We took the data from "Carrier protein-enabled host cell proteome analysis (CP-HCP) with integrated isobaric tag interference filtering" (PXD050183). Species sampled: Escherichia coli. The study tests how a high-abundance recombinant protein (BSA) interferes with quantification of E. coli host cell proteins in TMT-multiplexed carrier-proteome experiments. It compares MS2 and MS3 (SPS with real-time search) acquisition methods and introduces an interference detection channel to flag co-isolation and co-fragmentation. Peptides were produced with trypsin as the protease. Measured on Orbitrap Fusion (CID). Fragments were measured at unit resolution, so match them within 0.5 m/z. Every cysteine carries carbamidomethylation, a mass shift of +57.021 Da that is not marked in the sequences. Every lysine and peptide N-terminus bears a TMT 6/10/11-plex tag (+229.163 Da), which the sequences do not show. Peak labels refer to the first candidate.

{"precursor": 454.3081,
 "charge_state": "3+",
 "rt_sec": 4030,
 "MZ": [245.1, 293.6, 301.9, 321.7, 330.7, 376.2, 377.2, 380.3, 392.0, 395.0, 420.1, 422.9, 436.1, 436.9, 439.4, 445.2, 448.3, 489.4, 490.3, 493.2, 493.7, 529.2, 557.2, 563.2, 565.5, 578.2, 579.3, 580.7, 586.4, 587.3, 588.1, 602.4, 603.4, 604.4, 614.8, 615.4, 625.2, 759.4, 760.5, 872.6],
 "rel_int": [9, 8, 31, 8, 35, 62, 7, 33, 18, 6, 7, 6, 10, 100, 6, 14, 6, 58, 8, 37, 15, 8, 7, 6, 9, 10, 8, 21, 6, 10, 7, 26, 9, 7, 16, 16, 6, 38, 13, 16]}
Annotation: y2(2+) at 245.1, y3(2+) at 301.9, b4-H2O(2+) at 321.7, b4(2+) at 330.7, y1 at 376.2, y1 iso1 at 377.2, b5(2+) at 380.3, b6(2+) at 436.9, precursor-H2O(3+) at 448.3, y2 at 489.4, y2 iso1 at 490.3, b7(2+) at 493.2, y3 at 602.4, y3 iso1 at 603.4, b5 at 759.4, b5 iso1 at 760.5, b6 at 872.6
Assignment: IGYPVIIK
ID confidence: fairly high, 95%
Mods: only the fixed ones
Precursor error: +9.5 ppm
Source protein: Biotin carboxylase (accC, Q8X9B6)
Organism: Escherichia coli
Neutral mass: 1359.902 Da
Residues whose order the peaks leave open: I1-P4